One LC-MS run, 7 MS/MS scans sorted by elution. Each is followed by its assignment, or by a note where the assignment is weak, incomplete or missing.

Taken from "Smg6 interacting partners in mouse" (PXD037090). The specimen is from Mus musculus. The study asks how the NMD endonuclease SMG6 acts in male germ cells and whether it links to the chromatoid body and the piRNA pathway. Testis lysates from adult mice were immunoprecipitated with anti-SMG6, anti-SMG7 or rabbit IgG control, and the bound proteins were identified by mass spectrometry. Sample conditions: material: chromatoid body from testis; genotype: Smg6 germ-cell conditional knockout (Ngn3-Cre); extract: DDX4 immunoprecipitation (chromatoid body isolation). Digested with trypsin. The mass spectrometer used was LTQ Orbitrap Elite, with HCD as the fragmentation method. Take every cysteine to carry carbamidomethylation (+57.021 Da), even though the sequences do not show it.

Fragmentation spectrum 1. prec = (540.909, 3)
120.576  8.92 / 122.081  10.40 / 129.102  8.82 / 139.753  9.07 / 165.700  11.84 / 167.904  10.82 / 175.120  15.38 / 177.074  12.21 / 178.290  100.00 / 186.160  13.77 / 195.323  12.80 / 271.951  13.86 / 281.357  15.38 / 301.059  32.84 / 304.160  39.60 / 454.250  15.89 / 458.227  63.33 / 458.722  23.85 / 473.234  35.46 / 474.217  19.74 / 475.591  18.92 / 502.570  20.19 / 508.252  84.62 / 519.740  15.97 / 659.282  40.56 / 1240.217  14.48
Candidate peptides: no peptide assigned

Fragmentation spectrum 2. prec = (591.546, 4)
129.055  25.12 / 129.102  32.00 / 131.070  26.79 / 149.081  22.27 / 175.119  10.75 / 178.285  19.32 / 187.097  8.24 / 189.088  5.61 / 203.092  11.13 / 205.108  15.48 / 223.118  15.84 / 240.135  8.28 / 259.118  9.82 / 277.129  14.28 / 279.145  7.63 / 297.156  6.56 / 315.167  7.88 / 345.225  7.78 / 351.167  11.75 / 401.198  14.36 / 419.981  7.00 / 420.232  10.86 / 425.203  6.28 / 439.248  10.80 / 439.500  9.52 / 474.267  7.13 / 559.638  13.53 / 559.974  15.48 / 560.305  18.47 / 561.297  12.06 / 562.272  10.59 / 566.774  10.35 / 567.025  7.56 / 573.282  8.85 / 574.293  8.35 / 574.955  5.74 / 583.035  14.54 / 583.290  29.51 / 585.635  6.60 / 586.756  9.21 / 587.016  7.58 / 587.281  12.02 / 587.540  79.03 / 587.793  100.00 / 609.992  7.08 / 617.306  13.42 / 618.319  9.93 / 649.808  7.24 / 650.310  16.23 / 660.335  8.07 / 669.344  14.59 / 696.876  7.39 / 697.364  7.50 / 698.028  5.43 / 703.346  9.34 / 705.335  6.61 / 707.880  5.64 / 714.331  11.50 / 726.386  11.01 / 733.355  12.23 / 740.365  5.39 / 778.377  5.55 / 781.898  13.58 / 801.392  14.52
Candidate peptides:
1. EAVGEKKEPQPSGPQPSGGAGGGGGK (0.60)
Annotated peaks: 129.102 -> y1-18, 669.344 -> b13^2, 801.392 -> y11, 401.198 -> y11^2, 781.898 -> b15^2, 617.306 -> y9, 660.335 -> b13-18^2

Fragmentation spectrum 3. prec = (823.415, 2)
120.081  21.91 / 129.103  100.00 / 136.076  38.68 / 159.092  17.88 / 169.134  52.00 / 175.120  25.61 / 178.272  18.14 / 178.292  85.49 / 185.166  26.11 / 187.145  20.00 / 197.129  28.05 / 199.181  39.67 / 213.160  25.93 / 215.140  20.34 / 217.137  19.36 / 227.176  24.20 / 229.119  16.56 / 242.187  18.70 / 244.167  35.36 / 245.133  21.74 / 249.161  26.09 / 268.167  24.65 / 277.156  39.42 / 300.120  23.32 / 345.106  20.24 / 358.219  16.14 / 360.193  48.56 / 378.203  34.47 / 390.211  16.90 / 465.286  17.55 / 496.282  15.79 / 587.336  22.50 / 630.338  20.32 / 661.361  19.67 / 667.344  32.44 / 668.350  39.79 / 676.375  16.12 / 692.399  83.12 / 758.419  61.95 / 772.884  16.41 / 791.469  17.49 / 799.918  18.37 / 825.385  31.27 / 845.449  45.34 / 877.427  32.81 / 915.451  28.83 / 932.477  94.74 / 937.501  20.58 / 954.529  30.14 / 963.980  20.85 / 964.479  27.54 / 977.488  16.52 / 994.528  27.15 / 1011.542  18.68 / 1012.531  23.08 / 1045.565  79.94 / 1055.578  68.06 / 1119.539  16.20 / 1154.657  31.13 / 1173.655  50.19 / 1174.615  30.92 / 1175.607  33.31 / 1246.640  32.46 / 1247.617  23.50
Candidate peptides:
1. GIVEQEIQEMVSQR (0.90)
Theoretical neutral mass: 1644.8141 Da
Annotated peaks: 877.427 -> y7, 175.120 -> y1, 1247.617 -> y10, 242.187 -> a3, 390.211 -> y3, 1119.539 -> y9

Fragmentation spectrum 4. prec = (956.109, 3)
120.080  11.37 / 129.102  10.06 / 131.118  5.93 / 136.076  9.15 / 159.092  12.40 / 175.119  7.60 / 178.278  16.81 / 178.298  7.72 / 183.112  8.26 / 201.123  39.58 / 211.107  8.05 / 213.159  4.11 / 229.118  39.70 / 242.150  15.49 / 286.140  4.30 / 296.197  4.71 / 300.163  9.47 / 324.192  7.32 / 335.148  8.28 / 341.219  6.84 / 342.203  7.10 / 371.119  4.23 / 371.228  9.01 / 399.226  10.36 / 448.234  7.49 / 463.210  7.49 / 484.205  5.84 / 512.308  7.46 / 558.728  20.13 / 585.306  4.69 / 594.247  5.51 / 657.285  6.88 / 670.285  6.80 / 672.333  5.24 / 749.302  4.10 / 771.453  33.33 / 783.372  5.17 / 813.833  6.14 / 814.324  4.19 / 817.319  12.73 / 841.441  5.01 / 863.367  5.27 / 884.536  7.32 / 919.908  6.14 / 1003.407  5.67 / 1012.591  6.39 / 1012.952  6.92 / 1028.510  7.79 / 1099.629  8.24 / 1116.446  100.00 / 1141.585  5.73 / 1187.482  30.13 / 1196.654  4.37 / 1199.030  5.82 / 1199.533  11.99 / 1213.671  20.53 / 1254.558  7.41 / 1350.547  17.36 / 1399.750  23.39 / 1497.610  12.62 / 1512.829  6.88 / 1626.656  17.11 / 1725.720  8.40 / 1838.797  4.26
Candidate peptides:
1. DIVFCSNNCFILYSSAAQAKNSDNK (0.55)
Annotated peaks: 229.118 -> b2, 201.123 -> a2, 120.080 -> imm F, 129.102 -> y1-18, 136.076 -> imm Y, 211.107 -> b2-18, 1028.510 -> y10-18, 463.210 -> y4

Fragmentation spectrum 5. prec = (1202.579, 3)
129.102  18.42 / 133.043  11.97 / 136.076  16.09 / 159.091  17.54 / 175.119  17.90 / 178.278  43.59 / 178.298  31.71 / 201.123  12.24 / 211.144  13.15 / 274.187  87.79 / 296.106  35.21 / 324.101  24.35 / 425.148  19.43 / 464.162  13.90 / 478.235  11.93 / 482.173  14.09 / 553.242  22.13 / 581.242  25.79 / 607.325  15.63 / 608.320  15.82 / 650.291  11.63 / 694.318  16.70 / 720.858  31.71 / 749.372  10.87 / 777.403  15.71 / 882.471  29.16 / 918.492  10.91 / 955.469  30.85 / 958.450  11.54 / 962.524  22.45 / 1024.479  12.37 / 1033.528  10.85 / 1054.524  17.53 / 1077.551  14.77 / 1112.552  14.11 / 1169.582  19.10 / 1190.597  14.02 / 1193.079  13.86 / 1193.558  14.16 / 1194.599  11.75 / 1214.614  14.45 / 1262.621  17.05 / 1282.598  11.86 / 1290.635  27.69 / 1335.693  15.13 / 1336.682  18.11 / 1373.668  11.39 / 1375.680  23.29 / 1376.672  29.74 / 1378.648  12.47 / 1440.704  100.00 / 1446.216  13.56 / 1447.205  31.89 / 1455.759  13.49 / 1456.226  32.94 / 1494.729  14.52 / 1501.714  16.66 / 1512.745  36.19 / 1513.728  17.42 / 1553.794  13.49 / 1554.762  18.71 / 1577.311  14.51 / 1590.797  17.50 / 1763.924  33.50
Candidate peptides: none found

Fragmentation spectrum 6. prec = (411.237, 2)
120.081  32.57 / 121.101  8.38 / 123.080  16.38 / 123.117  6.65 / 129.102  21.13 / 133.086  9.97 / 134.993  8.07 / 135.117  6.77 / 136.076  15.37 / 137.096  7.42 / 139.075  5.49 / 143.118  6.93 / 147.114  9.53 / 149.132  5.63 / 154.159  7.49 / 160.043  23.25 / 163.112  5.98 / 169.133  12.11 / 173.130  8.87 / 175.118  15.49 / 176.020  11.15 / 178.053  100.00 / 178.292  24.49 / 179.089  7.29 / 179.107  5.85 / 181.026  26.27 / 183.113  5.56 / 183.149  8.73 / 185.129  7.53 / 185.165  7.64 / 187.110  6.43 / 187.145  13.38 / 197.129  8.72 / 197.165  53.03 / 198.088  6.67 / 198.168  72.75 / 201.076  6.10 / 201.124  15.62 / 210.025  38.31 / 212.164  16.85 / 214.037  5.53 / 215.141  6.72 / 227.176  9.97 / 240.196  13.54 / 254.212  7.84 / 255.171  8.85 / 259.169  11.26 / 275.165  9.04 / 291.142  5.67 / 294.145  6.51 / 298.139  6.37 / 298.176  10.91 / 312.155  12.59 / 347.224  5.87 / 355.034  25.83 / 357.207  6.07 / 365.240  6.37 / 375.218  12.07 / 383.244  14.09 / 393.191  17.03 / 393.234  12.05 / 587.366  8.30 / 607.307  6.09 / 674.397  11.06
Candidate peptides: not identified

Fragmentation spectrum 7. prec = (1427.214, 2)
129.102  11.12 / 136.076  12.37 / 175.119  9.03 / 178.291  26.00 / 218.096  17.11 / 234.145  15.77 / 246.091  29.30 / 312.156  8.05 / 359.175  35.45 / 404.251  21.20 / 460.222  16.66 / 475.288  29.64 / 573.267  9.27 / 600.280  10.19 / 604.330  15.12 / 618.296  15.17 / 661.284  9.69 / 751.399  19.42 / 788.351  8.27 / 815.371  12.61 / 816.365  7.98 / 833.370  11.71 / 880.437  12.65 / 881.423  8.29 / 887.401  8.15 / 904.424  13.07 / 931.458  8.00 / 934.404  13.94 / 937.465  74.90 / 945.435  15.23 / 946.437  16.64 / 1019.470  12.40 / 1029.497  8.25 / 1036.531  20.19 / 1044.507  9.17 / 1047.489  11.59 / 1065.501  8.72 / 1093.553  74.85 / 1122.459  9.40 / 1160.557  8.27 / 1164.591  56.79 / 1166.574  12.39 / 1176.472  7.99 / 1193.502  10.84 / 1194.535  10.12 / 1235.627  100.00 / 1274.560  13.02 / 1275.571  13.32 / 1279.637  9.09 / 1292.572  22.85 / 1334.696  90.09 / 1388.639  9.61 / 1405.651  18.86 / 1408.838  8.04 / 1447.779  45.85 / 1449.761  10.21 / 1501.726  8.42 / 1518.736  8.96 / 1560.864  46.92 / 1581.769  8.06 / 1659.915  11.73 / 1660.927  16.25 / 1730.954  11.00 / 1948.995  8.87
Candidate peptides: no reliable match